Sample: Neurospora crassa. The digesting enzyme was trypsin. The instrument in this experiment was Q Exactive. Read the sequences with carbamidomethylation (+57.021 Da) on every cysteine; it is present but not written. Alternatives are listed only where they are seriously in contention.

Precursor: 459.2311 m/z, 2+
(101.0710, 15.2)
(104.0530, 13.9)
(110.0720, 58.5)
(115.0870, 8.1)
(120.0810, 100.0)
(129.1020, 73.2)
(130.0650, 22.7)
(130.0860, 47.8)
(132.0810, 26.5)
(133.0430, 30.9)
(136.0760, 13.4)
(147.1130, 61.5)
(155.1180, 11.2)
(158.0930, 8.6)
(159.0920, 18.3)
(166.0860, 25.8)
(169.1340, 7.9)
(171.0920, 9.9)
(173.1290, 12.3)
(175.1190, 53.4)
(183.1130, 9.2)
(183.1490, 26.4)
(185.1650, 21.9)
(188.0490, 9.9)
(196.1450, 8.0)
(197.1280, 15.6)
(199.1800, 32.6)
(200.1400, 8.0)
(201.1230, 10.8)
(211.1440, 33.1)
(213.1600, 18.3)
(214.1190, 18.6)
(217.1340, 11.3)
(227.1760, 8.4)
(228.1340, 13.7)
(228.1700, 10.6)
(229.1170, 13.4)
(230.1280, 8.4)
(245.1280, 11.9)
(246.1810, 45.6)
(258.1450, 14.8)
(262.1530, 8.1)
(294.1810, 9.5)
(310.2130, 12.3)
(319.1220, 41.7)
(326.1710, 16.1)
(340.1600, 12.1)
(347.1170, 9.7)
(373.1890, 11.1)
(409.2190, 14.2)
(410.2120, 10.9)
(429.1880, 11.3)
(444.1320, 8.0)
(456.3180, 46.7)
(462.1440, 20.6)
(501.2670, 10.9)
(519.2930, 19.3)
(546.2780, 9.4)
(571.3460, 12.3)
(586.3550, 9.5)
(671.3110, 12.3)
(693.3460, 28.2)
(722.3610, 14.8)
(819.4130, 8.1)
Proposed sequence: CWDPIVK
Certainty: 98%
PTMs: only the fixed ones
Chemical formula: C42H64N10O11S
Calculated mass: 916.4477 Da
Intensity explained: 34%
Bonds covered: 4 of 6
Source protein: Cell division control protein 10 (NCU03515, Q1K4P2)
Species: Neurospora crassa
Neutral mass: 916.448 Da
Order not shown by the fragments: C1-W2, P4-I5
Peak assignments: 147.11 y(1), 246.18 y(2), 456.32 y(4), 571.35 y(5), 347.12 b(2), 462.14 b(3), 129.10 y(1)-18, 130.09 y(1)-17, 228.17 y(2)-18, 444.13 b(3)-18, 133.04 a(1), 319.12 a(2), 310.21 int(PIV), 326.17 int(DPI), 159.09 Imm-W